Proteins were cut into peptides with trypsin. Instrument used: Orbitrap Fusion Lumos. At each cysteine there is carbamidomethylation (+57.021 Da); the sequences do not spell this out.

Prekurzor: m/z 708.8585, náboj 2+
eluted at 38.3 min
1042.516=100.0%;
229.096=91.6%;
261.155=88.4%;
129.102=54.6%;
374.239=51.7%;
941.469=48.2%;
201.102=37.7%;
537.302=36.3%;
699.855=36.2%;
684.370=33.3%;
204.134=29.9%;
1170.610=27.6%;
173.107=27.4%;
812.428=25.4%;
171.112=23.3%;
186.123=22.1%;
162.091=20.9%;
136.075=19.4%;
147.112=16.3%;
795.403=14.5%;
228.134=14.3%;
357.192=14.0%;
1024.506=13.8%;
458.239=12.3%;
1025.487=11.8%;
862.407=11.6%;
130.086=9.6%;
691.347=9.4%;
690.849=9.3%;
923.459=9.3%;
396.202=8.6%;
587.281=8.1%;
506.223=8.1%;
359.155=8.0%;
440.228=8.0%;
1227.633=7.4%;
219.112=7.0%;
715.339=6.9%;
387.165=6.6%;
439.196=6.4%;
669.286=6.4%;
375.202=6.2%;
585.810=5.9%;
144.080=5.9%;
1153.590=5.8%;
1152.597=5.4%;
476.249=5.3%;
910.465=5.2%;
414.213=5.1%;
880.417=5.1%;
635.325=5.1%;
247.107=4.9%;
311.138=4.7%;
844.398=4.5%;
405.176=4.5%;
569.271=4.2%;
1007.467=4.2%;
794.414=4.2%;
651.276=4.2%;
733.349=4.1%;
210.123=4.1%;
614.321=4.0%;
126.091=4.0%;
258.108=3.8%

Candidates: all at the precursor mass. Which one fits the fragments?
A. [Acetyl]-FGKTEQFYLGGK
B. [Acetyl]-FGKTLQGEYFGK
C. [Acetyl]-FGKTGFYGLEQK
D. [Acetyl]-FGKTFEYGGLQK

A - [Acetyl]-FGKTEQFYLGGK. Series b and y, matched ions: 18 for A, 11 for B, 10 for C and 11 for D.

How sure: 85%
What each peak is: y9 1042.516 | b2-H2O 229.096 | y3 261.155 | y1-H2O 129.102 | y4 374.239 | y8 941.469 | y5 537.302 | prec-H2O²⁺ 699.855 | y6 684.370 | y2 204.134 | y10 1170.610 | y7 812.428 | int LG 171.112 | y2-H2O 186.123 | a1 162.091 | imm Y 136.075 | y1 147.112 | y7-NH3 795.403 | int LGG 228.134 | b3-H2O 357.192 | y9-H2O 1024.506 | b4-H2O 458.239 | b7-H2O 862.407 | y1-NH3 130.086 | y8-H2O 923.459 | b5-H2O 587.281 | int TEQF 506.223 | int TEQ 359.155 | y11 1227.633 | a2 219.112 | b6-H2O 715.339 | int EQF-H2O 387.165 | int QFY 439.196 | b3 375.202 | y10²⁺ 585.810 | y10-NH3 1153.590 | y10-H2O 1152.597 | b4 476.249 | b7 880.417 | b2 247.107 | int FY 311.138 | int EQF 405.176 | b6 733.349 | y11²⁺ 614.321 | int EQ 258.108